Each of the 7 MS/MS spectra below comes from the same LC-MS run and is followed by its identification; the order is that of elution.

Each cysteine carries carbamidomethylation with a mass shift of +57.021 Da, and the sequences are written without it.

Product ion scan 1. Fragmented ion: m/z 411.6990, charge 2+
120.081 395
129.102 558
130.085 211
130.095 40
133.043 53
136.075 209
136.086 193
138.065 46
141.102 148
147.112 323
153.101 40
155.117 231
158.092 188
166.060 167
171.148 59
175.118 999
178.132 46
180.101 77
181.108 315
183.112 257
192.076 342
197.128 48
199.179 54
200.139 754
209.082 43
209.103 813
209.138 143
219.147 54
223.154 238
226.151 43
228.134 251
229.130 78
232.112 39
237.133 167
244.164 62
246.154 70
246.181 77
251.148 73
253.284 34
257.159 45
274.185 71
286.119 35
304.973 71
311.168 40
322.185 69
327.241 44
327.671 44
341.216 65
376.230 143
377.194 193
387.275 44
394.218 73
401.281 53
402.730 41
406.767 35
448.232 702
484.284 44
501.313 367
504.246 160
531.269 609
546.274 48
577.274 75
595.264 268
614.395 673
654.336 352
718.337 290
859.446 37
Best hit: NLM[Oxidation]AMAR (confidence 99%)
Chemical formula: C32H59N11O10S2
Intensity explained: 33%
Cleavages seen: 5 of 6
Order not fixed by the main ion series: N1-L2
Peak labels:
175.118	y(1)
200.139	a(2)
448.232	y(4)
531.269	y(5)-CH4SO
595.264	y(5)
228.134	b(2)
377.194	y(3)
158.092	y(1)-NH3
229.130	y(2)-NH3
246.154	y(2)
311.168	b(3)-CH4SO

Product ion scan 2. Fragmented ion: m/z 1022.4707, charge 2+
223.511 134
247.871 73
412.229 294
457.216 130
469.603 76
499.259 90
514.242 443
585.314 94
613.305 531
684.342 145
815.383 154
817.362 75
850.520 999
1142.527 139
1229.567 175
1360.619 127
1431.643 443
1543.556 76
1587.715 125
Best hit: AFTHGVAMSGGGGVNMASHQK (confidence 90%)
Chemical formula: C85H134N28O27S2
Intensity explained: 67%
Cleavages seen: 9 of 20
Order not fixed by the main ion series: A1-H4, G10-V14, N15-A17, H19-K21
Peak labels:
613.305	b(6)
514.242	b(5)
1431.643	y(15)
412.229	y(3)
1229.567	b(14)
815.383	b(8)
684.342	b(7)
1142.527	y(12)
457.216	b(4)
1360.619	y(14)
1587.715	y(17)
585.314	a(6)
499.259	y(4)

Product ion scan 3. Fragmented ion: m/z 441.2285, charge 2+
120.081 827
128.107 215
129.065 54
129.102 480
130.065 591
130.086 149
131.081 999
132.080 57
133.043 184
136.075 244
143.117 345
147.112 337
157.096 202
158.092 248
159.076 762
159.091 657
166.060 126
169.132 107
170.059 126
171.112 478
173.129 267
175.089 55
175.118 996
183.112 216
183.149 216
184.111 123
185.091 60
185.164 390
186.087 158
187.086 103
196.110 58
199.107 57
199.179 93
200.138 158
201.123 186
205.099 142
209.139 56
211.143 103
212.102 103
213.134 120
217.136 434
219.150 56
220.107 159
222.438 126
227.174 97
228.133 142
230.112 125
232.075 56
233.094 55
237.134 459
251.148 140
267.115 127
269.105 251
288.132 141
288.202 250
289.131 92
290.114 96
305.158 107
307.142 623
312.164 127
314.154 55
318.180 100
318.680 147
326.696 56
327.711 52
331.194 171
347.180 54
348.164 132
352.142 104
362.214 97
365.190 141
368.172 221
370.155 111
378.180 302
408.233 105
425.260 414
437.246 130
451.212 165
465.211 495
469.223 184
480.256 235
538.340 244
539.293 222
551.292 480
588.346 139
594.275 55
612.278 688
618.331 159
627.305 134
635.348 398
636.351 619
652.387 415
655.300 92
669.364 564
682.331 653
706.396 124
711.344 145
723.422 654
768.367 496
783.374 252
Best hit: LGVFSACK (confidence 99%)
Chemical formula: C39H64N10O11S
Intensity explained: 23%
Cleavages seen: 7 of 7
Order not fixed by the main ion series: none
Peak labels:
120.081	immonium F
612.278	y(5)
307.142	y(2)
768.367	y(7)
465.211	y(4)
129.102	y(1)-H2O
171.112	b(2)
143.117	a(2)
147.112	y(1)
378.180	y(3)
133.043	immonium C(cam)
130.086	y(1)-NH3
711.344	y(6)
290.114	y(2)-NH3
289.131	y(2)-H2O

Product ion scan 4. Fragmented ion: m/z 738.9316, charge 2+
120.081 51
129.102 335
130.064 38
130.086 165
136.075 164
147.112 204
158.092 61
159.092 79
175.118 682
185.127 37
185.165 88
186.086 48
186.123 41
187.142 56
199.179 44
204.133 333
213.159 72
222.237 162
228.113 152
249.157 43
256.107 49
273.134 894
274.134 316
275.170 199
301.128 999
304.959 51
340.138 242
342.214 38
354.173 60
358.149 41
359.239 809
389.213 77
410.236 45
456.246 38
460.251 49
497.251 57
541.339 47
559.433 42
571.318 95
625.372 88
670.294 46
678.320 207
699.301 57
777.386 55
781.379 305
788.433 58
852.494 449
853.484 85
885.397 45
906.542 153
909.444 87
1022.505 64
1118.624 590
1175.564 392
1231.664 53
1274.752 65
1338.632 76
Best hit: LVQQRPALPDLAR (confidence 90%)
Chemical formula: C65H113N21O18
Intensity explained: 32%
Cleavages seen: 5 of 12
Order not fixed by the main ion series: L1-V2, Q3-R5, P6-L8, P9-D10, L11-A12
Peak labels:
359.239	y(3)
175.118	y(1)
1118.624	b(10)
852.494	y(8)
906.542	b(8)
571.318	y(5)
185.165	a(2)
625.372	b(5)
213.159	b(2)
158.092	y(1)-NH3
342.214	y(3)-NH3
Another precursor seems to contribute: HYGPGWVSMANAGK, 2+, precursor 737.84. Ions: y(1) 147.112, y(2) 204.133, y(3) 275.170, b(2) 301.128, b(3) 358.149, y(4) 389.213, y(5) 460.251, y(7) 678.320, y(8) 777.386

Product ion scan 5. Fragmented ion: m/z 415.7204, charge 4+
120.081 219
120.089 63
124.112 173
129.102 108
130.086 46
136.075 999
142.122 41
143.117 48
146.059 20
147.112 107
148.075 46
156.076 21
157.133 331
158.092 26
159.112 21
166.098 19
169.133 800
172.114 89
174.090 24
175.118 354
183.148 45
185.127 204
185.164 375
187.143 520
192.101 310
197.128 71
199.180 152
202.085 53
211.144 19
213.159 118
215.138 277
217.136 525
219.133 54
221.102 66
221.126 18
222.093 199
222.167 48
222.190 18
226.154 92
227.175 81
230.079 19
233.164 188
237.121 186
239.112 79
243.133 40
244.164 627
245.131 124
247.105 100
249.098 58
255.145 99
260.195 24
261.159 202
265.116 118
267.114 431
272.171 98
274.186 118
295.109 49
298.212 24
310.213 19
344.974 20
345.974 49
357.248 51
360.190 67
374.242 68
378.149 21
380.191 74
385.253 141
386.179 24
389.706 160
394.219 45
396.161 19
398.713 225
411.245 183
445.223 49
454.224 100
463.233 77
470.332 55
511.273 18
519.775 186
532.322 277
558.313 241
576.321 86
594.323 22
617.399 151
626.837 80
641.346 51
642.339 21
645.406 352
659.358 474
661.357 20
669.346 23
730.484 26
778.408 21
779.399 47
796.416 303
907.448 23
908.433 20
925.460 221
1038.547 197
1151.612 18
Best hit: IMYTILEHTFHVR (confidence 99%)
Chemical formula: C77H118N20O19S
Intensity explained: 38%
Cleavages seen: 11 of 12
Order not fixed by the main ion series: I1-M2
Peak labels:
136.075	immonium Y
217.136	a(2)
659.358	y(5)
175.118	y(1)
796.416	y(6)
558.313	y(4)
398.713	y(6)++
925.460	y(7)
120.081	immonium F
1038.547	y(8)
519.775	y(8)++
411.245	y(3)
389.706	y(6)-H2O++
245.131	b(2)
274.186	y(2)
454.224	y(7)-H2O++
576.321	y(9)++
626.837	y(10)++
463.233	y(7)++
380.191	internal LEH
641.346	y(5)-H2O
779.399	y(6)-NH3
394.219	y(3)-NH3
158.092	y(1)-NH3
386.179	internal HTF
907.448	y(7)-H2O
778.408	y(6)-H2O
642.339	y(5)-NH3
908.433	y(7)-NH3
Another precursor seems to contribute: VLFLIPK, 2+, precursor 415.28. Ions: y(1) 147.112, b(2) 213.159, y(2) 244.164, y(3) 357.248, y(4) 470.332, y(5) 617.399, y(6) 730.484

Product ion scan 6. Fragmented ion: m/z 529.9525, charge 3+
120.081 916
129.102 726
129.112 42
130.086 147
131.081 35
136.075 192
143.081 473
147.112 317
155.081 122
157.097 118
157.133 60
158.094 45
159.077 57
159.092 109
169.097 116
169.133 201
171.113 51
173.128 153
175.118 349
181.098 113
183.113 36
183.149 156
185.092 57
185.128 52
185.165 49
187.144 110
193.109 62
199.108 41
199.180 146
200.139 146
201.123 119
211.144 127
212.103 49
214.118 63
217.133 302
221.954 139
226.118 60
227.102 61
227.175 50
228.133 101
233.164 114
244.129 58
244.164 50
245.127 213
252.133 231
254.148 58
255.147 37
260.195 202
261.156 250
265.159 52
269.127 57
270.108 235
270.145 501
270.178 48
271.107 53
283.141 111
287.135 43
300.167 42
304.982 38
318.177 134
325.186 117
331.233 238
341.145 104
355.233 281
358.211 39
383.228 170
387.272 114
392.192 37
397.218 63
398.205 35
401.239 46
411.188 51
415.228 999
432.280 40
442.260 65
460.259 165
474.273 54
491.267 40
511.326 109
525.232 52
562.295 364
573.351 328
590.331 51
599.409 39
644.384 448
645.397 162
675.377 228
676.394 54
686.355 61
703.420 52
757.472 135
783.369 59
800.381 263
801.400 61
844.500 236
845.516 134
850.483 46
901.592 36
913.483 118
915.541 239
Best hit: KFPSPENILFPGNK (confidence 99%)
Chemical formula: C75H114N18O20
Intensity explained: 36%
Cleavages seen: 9 of 13
Order not fixed by the main ion series: K1-S4, P5-E6
Peak labels:
415.228	y(4)
120.081	immonium F
129.102	y(1)-H2O
562.295	y(5)
147.112	y(1)
800.381	b(7)
261.156	y(2)
675.377	y(6)
460.259	b(4)
130.086	y(1)-NH3
318.177	y(3)
913.483	b(8)
341.145	internal PEN
397.218	y(4)-H2O
686.355	b(6)
783.369	b(7)-NH3
244.129	y(2)-NH3
525.232	internal PSPEN
411.188	internal PSPE
300.167	y(3)-H2O
358.211	internal LFP
392.192	b(7)-NH3++
131.081	y(2)++
398.205	y(4)-NH3
Another precursor seems to contribute: AAASLAWVLR, 2+, precursor 529.31. Ions: b(2) 143.081, y(1) 175.118, b(3) 214.118, y(3) 387.272, y(4) 573.351, y(5) 644.384, y(6) 757.472, y(7) 844.500, y(8) 915.541

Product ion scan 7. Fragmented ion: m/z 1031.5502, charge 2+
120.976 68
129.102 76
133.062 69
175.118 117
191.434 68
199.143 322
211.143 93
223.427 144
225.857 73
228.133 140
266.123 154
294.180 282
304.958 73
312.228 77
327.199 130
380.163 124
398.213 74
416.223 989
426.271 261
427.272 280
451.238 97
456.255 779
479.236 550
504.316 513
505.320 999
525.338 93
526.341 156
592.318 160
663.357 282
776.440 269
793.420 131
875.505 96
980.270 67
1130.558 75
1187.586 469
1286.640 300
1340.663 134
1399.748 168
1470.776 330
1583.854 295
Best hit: AGHNVIALVGGSTALLGDPSGR (confidence 90%)
Chemical formula: C88H148N28O29
Intensity explained: 49%
Cleavages seen: 10 of 21
Order not fixed by the main ion series: A1-H3, G11-D18, P19-G21
Peak labels:
416.223	y(4)
479.236	b(5)
1187.586	y(13)
1470.776	y(16)
1286.640	y(14)
1583.854	y(17)
663.357	b(7)
776.440	b(8)
1399.748	y(15)
592.318	b(6)
266.123	b(3)
327.199	internal NVI
380.163	b(4)
175.118	y(1)
451.238	a(5)
875.505	b(9)
1130.558	y(12)
398.213	y(4)-H2O

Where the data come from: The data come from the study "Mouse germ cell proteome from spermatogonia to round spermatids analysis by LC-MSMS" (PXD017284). Sample organism: Mus musculus. Digested with trypsin. The spectra come from Q Exactive HF, and fragmentation was by HCD.